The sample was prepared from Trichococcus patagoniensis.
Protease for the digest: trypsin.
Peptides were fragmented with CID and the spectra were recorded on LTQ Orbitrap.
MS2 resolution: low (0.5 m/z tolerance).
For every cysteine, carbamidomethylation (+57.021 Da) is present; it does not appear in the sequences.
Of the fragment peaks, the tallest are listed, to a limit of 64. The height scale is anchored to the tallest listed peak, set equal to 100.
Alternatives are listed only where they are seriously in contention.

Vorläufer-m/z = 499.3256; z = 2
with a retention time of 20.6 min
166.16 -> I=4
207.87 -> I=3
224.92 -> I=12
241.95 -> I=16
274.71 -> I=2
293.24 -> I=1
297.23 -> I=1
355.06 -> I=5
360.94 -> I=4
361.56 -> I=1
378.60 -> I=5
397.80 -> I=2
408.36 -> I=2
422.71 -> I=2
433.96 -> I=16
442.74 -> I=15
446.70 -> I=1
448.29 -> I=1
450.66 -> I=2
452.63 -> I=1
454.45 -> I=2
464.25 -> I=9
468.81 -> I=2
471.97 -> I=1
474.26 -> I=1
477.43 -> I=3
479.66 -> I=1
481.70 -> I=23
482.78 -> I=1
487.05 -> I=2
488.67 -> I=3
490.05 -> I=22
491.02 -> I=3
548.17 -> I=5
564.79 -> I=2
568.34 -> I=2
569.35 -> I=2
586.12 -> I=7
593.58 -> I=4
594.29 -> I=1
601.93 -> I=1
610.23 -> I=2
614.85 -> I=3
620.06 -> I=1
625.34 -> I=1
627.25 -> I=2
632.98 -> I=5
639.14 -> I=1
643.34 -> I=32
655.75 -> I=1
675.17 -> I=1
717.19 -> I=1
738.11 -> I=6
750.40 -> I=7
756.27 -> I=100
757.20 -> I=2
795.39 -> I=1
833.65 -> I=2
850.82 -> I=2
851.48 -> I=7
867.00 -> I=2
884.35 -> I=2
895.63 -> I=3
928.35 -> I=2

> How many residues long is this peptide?
Number of residues: 9.

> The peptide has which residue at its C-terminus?
Lysine (K)

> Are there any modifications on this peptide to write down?
No modification to report.

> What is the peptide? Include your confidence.
IQLGPKLTK
Reliability: almost certain

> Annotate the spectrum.
- 756.27: y(7)
- 643.34: y(6)
- 490.05: parent-H2O++
- 241.95: b(2)
- 442.74: y(8)++
- 224.92: b(2)-NH3
- 851.48: b(8)
- 586.12: y(5)
- 750.40: b(7)
- 378.60: y(7)++
- 355.06: b(3)
- 360.94: y(3)
- 569.35: y(5)-NH3
- 884.35: y(8)
- 568.34: y(5)-H2O
- 757.20: y(7) M+1

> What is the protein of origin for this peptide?
Cell division protein FtsZ (ftsZ, A0A2T5IR51), residues 60 to 68.

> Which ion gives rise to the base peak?
What appears at m/z 756.27 is y(7), namely the last 7 residues (LGPKLTK), charge 1+.

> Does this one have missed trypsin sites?
The number of missed sites is 1: after K6.